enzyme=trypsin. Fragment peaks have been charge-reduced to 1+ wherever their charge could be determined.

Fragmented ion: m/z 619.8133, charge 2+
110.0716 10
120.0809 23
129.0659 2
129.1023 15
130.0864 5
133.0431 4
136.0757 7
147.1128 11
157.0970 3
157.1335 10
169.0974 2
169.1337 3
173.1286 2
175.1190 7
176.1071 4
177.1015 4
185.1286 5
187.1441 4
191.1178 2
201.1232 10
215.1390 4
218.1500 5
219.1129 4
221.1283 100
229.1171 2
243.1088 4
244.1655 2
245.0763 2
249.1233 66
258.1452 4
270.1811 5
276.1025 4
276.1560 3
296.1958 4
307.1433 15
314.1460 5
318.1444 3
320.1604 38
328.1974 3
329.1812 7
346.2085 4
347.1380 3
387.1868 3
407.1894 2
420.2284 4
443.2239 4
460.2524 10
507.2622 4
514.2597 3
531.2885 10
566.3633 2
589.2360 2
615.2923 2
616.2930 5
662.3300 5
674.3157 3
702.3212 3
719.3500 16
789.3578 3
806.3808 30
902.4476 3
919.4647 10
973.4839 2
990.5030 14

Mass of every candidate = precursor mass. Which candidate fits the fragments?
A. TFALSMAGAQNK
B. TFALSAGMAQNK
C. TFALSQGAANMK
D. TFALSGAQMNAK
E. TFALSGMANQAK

Candidate E: TFALSGMANQAK.

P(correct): 99%
Identified fragments:
a2	221.1283
b2	249.1233
b3	320.1604
y8	806.3808
imm F	120.0809
y7	719.3500
y1-H2O	129.1023
y10	990.5030
y1	147.1128
y5	531.2885
y2-NH3	201.1232
y9	919.4647
y4	460.2524
int. AL-CO	157.1335
y3-NH3	329.1812
y1-NH3	130.0864
y2	218.1500
int. AL	185.1286
y6	662.3300
int. ANQ	314.1460
y3	346.2085
int. NQ	243.1088
y4-NH3	443.2239
int. FA	219.1129
int. LSG	258.1452
int. SGM	276.1025
y3-H2O	328.1974
y5-NH3	514.2597
y8-NH3	789.3578
int. SGMA	347.1380
y9-NH3	902.4476
y7-NH3	702.3212
y10-NH3	973.4839
int. FA-CO	191.1178